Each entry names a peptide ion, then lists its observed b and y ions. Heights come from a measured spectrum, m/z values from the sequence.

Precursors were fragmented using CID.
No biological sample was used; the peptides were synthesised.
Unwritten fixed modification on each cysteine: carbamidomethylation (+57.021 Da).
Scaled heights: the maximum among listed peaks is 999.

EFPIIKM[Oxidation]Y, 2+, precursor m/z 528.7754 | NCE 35
182.081 [30] "y1+"
277.118 [140] "b2+"
329.117 [50] "y2+"
390.720 [999] "y6++"
438.238 [20] "b7++"
457.212 [679] "y3+"
487.255 [70] "b4+"
570.296 [280] "y4+"
600.339 [40] "b5+"
683.380 [40] "y5+"
728.434 [10] "b6+"
780.432 [519] "y6+"
875.470 [30] "b7+"

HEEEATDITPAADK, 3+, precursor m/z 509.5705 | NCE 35
251.137 [160] "y5++"
262.140 [30] "y2+"
263.101 [10] "b4++"
267.109 [30] "b2+"
298.619 [30] "b5++"
301.661 [120] "y6++"
333.177 [20] "y3+"
349.143 [140] "b6++"
358.203 [100] "y7++"
396.151 [20] "b3+"
404.214 [40] "y4+"
406.656 [150] "b7++"
415.716 [130] "y8++"
463.199 [470] "b8++"
466.240 [140] "y9++"
501.267 [999] "y5+"
525.194 [50] "b4+"
566.280 [10] "y11++"
596.231 [180] "b5+"
597.767 [50] "b11++"
602.314 [839] "y6+"
630.801 [20] "y12++"
633.286 [90] "b12++"
690.799 [50] "b13++"
697.279 [140] "b6+"
715.398 [150] "y7+"
812.306 [480] "b7+"
830.425 [80] "y8+"
925.390 [90] "b8+"
931.473 [10] "y9+"
1026.438 [30] "b9+"

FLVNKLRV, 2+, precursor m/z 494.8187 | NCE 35
258.187 [20] "y4++"
261.160 [589] "b2+"
274.187 [120] "y2+"
315.208 [170] "y5++"
358.229 [20] "b6++"
360.228 [90] "b3+"
364.742 [729] "y6++"
387.271 [360] "y3+"
421.285 [420] "y7++"
436.279 [909] "b7++"
474.271 [50] "b4+"
515.366 [250] "y4+"
602.366 [30] "b5+"
629.409 [769] "y5+"
715.450 [110] "b6+"
728.478 [999] "y6+"
841.562 [20] "y7+"
871.551 [80] "b7+"

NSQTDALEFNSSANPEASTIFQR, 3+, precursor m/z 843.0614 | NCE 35
282.169 [29] "y4++"
303.178 [43] "y2+"
330.141 [14] "b3+"
376.208 [14] "y6++"
411.727 [114] "y7++"
431.188 [57] "b4+"
450.246 [599] "y3+"
476.248 [29] "y8++"
524.775 [985] "y9++"
546.215 [86] "b5+"
563.330 [257] "y4+"
581.796 [314] "y10++"
617.253 [200] "b6+"
660.831 [128] "y12++"
664.378 [257] "y5+"
704.347 [157] "y13++"
730.337 [528] "b7+"
751.410 [514] "y6+"
761.368 [514] "y14++"
822.447 [657] "y7+"
834.902 [528] "y15++"
859.379 [514] "b8+"
899.424 [728] "y16++"
951.489 [200] "y8+"
955.966 [185] "y17++"
991.484 [185] "y18++"
1006.448 [428] "b9+"
1048.542 [999] "y9+"
1099.522 [86] "y20++"
1120.491 [200] "b10+"
1162.585 [157] "y10+"
1163.551 [171] "y21++"
1207.523 [128] "b11+"
1233.622 [71] "y11+"
1294.555 [57] "b12+"
1320.654 [14] "y12+"
1365.592 [100] "b13+"
1407.686 [43] "y13+"
1479.635 [371] "b14+"
1521.729 [14] "y14+"

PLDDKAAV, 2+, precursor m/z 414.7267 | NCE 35
189.123 [70] "y2+"
211.144 [250] "b2+"
260.160 [10] "y3+"
285.150 [20] "b5++"
320.669 [30] "b6++"
326.171 [100] "b3+"
356.187 [390] "b7++"
388.255 [50] "y4+"
441.198 [60] "b4+"
503.282 [120] "y5+"
569.293 [100] "b5+"
618.309 [999] "y6+"
640.330 [90] "b6+"
711.367 [130] "b7+"
731.393 [270] "y7+"

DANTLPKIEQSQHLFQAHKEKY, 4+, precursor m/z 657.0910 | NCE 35
301.114 [83] "b3+"
310.176 [83] "y2+"
402.162 [250] "b4+"
434.231 [83] "y10+++"
452.238 [166] "y7++"
505.928 [166] "y12+++"
515.246 [166] "b5+"
525.772 [166] "y8++"
567.314 [333] "y4+"
574.965 [83] "b15+++"
582.314 [333] "y9++"
591.629 [666] "y14+++"
599.309 [166] "b11++"
617.651 [83] "b16+++"
629.323 [999] "y15+++"
641.330 [166] "b17+++"
672.022 [166] "y16+++"
714.873 [250] "y11++"
729.715 [166] "b19+++"
731.868 [166] "b13++"
758.389 [416] "y12++"
772.729 [166] "b20+++"
788.410 [166] "b14++"
815.428 [416] "b21+++"
822.418 [416] "y13++"
837.443 [166] "y21+++"
853.478 [166] "b8+"
886.939 [250] "y14++"
903.468 [83] "y7+"
943.481 [583] "y15++"
961.492 [83] "b17++"
982.520 [83] "b9+"
1007.529 [83] "y16++"
1050.537 [166] "y8+"
1056.055 [583] "y17++"

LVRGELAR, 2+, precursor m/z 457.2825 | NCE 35
175.119 [350] "y1+"
213.160 [90] "b2+"
244.645 [10] "y4++"
246.156 [40] "y2+"
273.156 [10] "y5++"
334.708 [30] "b6++"
351.206 [120] "y6++"
359.240 [430] "y3+"
369.261 [200] "b3+"
370.227 [50] "b7++"
400.741 [999] "y7++"
426.282 [70] "b4+"
488.283 [60] "y4+"
545.304 [579] "y5+"
555.325 [629] "b5+"
668.409 [250] "b6+"
701.405 [20] "y6+"
739.446 [709] "b7+"
800.474 [70] "y7+"

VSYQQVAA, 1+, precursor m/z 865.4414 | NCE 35
388.219 [20] "y4+"
478.230 [40] "b4+"
516.278 [20] "y5+"
606.288 [180] "b5+"
679.341 [50] "y6+"
705.357 [999] "b6+"
776.394 [869] "b7+"

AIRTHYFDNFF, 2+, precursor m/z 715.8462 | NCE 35
313.155 [50] "y2+"
341.230 [60] "b3+"
371.703 [30] "b6++"
427.198 [30] "y3+"
442.277 [20] "b4+"
445.238 [40] "b7++"
495.211 [20] "y7++"
502.751 [100] "b8++"
542.225 [40] "y4+"
545.735 [70] "y8++"
559.773 [549] "b9++"
579.336 [250] "b5+"
623.786 [40] "y9++"
633.307 [999] "b10++"
680.328 [70] "y10++"
689.293 [110] "y5+"
742.399 [260] "b6+"
852.356 [90] "y6+"
889.468 [230] "b7+"
989.415 [30] "y7+"
1004.495 [220] "b8+"
1090.463 [60] "y8+"
1118.538 [90] "b9+"
1246.564 [30] "y9+"

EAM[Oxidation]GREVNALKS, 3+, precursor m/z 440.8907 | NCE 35
201.087 [10] "b2+"
234.145 [50] "y2+"
266.658 [170] "y5++"
281.126 [20] "b5++"
316.192 [60] "y6++"
347.229 [160] "y3+"
348.122 [40] "b3+"
380.714 [10] "y7++"
395.182 [40] "b7++"
405.144 [40] "b4+"
418.266 [310] "y4+"
458.764 [50] "y8++"
487.275 [999] "y9++"
532.309 [989] "y5+"
544.264 [20] "b10++"
560.793 [70] "y10++"
561.245 [80] "b5+"
608.311 [70] "b11++"
631.377 [60] "y6+"
760.420 [10] "y7+"

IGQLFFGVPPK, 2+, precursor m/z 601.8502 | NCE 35
244.166 [70] "y2+"
299.171 [50] "b3+"
341.218 [999] "y3+"
412.255 [40] "b4+"
440.287 [40] "y4+"
497.308 [70] "y5+"
516.797 [80] "y9++"
545.308 [20] "y10++"
559.324 [60] "b5+"
644.377 [90] "y6+"
706.392 [50] "b6+"
763.414 [40] "b7+"
791.445 [160] "y7+"
862.482 [979] "b8+"
904.529 [90] "y8+"
959.535 [20] "b9+"
1089.609 [30] "y10+"